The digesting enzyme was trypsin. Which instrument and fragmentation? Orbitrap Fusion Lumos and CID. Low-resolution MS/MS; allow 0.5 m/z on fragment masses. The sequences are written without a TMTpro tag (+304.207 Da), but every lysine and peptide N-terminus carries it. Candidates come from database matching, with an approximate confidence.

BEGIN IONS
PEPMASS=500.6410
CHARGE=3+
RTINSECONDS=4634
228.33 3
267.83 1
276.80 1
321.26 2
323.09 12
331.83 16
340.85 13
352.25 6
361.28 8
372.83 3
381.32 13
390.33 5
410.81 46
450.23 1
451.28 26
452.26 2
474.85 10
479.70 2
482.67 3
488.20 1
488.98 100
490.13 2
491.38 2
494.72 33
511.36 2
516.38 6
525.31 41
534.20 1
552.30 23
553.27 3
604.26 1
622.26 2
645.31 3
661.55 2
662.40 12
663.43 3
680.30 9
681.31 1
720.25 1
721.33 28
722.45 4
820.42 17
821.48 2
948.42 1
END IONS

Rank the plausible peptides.
VMSVVQTK (confidence 0.99)

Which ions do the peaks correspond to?
451.28 [y1], 552.30 [y2], 680.30 [y3], 340.85 [y3++], 390.33 [y4++], 622.26 [b3], 721.33 [b4], 361.28 [b4++], 820.42 [b5], 410.81 [b5++], 474.85 [b6++], 525.31 [b7++], 662.40 [y3-H2O], 381.32 [y4-H2O++], 352.25 [b4-H2O++], 516.38 [b7-H2O++], 494.72 [precursor-H2O+++], 452.26 [y1 13C], 553.27 [y2 13C], 681.31 [y3 13C], 722.45 [b4 13C], 821.48 [b5 13C]

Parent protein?
Host cell factor 1 (HCFC1, P51610), residues 683 to 690.

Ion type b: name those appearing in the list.
b3, b4, b5, b6 and b7.